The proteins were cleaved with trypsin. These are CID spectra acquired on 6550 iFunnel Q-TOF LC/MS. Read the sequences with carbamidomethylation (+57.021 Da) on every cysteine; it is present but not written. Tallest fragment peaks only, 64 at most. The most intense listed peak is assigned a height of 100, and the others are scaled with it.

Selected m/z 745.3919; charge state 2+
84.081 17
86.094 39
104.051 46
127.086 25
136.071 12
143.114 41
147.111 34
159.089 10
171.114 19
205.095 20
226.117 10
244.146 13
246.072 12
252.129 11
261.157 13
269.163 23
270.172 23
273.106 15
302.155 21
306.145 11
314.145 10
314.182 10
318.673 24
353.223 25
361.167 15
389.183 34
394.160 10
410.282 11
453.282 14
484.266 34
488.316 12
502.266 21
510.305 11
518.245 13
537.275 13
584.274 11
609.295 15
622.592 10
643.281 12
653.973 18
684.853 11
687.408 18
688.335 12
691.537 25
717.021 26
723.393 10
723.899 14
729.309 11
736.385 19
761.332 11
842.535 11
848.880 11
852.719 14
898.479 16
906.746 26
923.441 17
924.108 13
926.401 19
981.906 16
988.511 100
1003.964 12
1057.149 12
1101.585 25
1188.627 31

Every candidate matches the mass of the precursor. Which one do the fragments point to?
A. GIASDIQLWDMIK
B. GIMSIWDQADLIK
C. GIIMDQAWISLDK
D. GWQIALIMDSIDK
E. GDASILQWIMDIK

Answer: B
How many b and y ions does each candidate match? 2 for A, 10 for B, 2 for C, 1 for D and 1 for E.

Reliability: almost certain
What each peak is:
mz,ion
147.11,y(1)
488.32,y(4)
687.41,y(6)
988.51,y(8)
1101.59,y(9)
1188.63,y(10)
171.11,b(2)
302.16,b(3)
389.18,b(4)
502.27,b(5)
484.27,b(5)-18
736.39,prec-18^2
518.25,internal MSIW
84.08,imm(K-17)
86.09,imm(L/I)
104.05,imm(M)
159.09,imm(W)